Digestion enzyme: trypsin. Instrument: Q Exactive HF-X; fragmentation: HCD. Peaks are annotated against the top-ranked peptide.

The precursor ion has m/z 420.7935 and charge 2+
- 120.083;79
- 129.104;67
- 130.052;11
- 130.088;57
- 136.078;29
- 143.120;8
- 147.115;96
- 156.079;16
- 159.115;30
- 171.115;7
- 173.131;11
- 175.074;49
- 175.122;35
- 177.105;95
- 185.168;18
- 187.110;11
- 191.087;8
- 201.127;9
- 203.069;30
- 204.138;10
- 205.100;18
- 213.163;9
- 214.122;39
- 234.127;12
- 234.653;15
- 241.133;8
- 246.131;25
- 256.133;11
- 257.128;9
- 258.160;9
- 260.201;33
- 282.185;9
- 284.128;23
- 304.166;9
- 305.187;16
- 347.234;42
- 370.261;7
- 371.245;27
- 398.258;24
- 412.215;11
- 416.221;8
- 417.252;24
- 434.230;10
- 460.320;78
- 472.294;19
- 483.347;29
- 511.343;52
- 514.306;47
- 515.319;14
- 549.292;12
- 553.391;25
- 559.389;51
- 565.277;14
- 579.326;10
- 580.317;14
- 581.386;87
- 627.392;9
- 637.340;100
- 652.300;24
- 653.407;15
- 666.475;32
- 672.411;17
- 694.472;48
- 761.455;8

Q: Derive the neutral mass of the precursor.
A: By the relation M = (m/z − 1.00728) × 2, M is 839.572 Da.

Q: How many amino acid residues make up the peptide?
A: 7 residues long.

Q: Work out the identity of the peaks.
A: y1+ 147.115, y2+ 260.201, b2+ 258.160, b3+ 371.245, b4++ 234.653, b5+ 581.386, b6+ 694.472, y1-H2O+ 129.104, y1-NH3+ 130.088, b2-NH3+ 241.133, a5+ 553.391, a6+ 666.475

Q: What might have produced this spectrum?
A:
1) TRIPLLK, very high

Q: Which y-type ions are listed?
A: y1 and y2.

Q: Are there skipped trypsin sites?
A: 1 in total, after R2.

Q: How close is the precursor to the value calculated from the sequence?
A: The mass error is +15.7 ppm, as the calculated m/z is 420.7869.